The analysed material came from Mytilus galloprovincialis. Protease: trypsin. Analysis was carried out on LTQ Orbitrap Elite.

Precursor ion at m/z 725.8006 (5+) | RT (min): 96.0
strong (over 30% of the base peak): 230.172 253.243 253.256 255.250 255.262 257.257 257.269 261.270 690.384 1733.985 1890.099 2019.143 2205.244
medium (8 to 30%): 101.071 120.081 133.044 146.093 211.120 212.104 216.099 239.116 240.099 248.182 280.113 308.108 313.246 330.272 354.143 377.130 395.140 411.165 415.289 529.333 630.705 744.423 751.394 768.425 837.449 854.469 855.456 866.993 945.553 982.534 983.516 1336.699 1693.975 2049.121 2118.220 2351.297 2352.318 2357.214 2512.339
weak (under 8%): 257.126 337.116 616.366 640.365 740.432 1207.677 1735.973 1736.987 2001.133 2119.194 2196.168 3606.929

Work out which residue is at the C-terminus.
Lysine, K.

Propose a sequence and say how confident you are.
1. QQNGK[TMT6plex]SQIC[Carbamidomethyl]FSVEPVK[TMT6plex]EC[Carbamidomethyl]K[TMT6plex]PGC[Carbamidomethyl]K[TMT6plex]: 0.99

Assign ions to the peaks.
mz,ion
690.384,y4
1207.677,y6
1693.975,y8
1890.099,y10
945.553,y10++
630.705,y10+++
2019.143,y11
2118.220,y12
2205.244,y13
2352.318,y14
2512.339,y15
257.126,b2
2001.133,y11-H2O
239.116,b2-H2O
240.099,b2-NH3
354.143,b3-NH3
411.165,b4-NH3
768.425,b5-NH3
854.469,b6-H2O
855.456,b6-NH3
982.534,b7-H2O
983.516,b7-NH3
101.071,a1
377.130,int C[Carbamidomethyl]FS-H2O
395.140,int C[Carbamidomethyl]FS
529.333,int NGK[TMT6plex]
616.366,int NGK[TMT6plex]S
120.081,imm. F
133.044,imm. C(cam)
230.172,cleaved tag